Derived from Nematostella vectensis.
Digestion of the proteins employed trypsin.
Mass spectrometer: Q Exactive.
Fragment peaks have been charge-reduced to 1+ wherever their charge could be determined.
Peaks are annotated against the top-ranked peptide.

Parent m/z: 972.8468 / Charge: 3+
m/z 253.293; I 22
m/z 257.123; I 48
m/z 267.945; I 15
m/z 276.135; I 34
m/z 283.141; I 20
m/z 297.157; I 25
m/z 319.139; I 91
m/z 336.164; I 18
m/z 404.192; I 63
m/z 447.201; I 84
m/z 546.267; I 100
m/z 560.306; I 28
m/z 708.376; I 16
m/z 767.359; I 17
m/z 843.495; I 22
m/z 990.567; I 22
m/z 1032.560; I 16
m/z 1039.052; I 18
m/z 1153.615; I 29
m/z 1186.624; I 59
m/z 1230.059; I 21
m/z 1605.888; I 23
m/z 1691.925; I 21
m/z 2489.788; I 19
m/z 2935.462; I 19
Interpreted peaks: 560.306 = y5 | 843.495 = y8 +GIL | 990.567 = y9 +F | 1153.615 = y10 +Y | 1691.925 = y15 | 319.139 = b2 +(carb)-FQ | 447.201 = b3 +Q | 546.267 = b4 +V | 257.123 = int QQ | 283.141 = int QPG | 297.157 = int PAQ
Best hit: (carb)-FQQVPAQPGQTSPLLQYFGILLDQGK
Conf.: 0.40